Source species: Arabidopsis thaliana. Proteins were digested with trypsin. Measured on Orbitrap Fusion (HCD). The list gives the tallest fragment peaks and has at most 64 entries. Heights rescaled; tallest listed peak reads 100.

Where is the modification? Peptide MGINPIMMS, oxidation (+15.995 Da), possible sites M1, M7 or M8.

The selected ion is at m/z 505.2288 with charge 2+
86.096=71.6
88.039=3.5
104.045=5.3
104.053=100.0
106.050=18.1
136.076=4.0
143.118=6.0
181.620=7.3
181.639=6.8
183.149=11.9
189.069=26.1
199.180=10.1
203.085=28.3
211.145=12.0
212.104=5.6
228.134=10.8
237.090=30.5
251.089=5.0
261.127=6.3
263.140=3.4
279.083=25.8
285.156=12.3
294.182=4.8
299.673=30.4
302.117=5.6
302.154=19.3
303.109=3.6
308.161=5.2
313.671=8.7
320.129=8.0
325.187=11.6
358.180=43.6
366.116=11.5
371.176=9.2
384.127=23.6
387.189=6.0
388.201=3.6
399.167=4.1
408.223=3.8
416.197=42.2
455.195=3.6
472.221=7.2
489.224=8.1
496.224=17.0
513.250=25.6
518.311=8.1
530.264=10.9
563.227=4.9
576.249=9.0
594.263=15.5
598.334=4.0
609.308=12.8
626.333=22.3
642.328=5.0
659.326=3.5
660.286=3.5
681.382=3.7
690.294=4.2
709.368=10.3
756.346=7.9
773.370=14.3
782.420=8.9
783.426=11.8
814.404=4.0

y2 at 237.090 and b7 at 773.370 can be explained by M7 but not by M8. M7 accounts for b2 at 189.069, b4 at 416.197 and b5 at 513.250, which M1 cannot do. The position is M7, as in MGINPIM(ox)MS.

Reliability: 0.99
Ion assignments: 106.050 [y1]; 237.090 [y2]; 384.127 [y3]; 594.263 [y5]; 189.069 [b2]; 302.154 [b3]; 416.197 [b4]; 513.250 [b5]; 626.333 [b6]; 773.370 [b7]; 88.039 [y1-H2O]; 320.129 [y3-CH4SO]; 366.116 [y3-H2O]; 530.264 [y5-CH4SO]; 576.249 [y5-H2O]; 690.294 [y6-H2O]; 399.167 [b4-NH3]; 609.308 [b6-NH3]; 709.368 [b7-CH4SO]; 756.346 [b7-NH3]; 388.201 [a4]; 496.224 [prec-H2O²⁺]; 183.149 [int. PI-CO]; 211.145 [int. PI]; 212.104 [int. NP]; 228.134 [int. IN]; 251.089 [int. M(ox)M-CO]; 261.127 [int. IM(ox)]; 279.083 [int. M(ox)M]; 285.156 [int. GIN]; 325.187 [int. INP]; 358.180 [int. PIM(ox)]; 472.221 [int. NPIM(ox)]; 489.224 [int. PIM(ox)M]; 86.096 [L/I immonium]; 104.053 [M immonium]